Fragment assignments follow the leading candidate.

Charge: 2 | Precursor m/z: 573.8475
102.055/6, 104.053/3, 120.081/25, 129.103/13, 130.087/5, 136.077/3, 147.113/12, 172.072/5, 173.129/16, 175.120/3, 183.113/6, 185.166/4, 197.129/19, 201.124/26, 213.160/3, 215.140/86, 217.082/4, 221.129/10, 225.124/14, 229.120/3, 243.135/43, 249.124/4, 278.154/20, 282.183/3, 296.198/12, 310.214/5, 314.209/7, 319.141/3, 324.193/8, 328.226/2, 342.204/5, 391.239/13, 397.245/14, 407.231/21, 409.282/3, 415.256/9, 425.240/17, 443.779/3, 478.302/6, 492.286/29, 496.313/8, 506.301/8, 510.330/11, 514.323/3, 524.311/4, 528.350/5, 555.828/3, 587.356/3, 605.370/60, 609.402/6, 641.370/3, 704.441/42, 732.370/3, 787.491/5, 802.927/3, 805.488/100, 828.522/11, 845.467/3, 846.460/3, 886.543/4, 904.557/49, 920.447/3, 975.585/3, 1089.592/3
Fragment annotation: 147.113 [y1] | 278.154 [y2] | 391.239 [y3] | 492.286 [y4] | 605.370 [y5] | 704.441 [y6] | 805.488 [y7] | 904.557 [y8] | 243.135 [b2] | 342.204 [b3] | 129.103 [y1-H2O] | 130.087 [y1-NH3] | 587.356 [y5-H2O] | 886.543 [y8-H2O] | 443.779 [y8-H2O 2+] | 225.124 [b2-H2O] | 324.193 [b3-H2O] | 425.240 [b4-H2O] | 524.311 [b5-H2O] | 102.055 [a1] | 215.140 [a2] | 314.209 [a3] | 173.129 [internal VT-CO] | 183.113 [internal VT-H2O] | 185.166 [internal LV-CO] | 201.124 [internal VT] | 213.160 [internal LV] | 310.214 [internal LTI-H2O] | 328.226 [internal LTI] | 415.256 [internal TVLT] | 104.053 [M immonium]
Match: ELVTVLTIMK
Assignment confidence: high, 99%
Modified residues: none; Monoisotopic mass: 1145.6730 Da; Mass error: +6.5 ppm; Backbone bonds with an ion: 8 of 9; Protein match: Argininosuccinate lyase (argH, O74026); Neutral mass: 1145.680 Da; Termini: one end was not made by the enzyme; Order not shown by the fragments: E1-L2

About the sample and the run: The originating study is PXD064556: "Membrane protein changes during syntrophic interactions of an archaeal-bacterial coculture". Species listed for the study: Nitratidesulfovibrio vulgaris str. Hildenborough and Methanococcus maripaludis S2. Conditions of this sample: treatment: monoculture; material: whole cells; medium: CCMA medium, anaerobic, 37 °C; time: stationary phase. For digestion, trypsin was used. How were the spectra acquired? On Orbitrap Exploris 480, using HCD.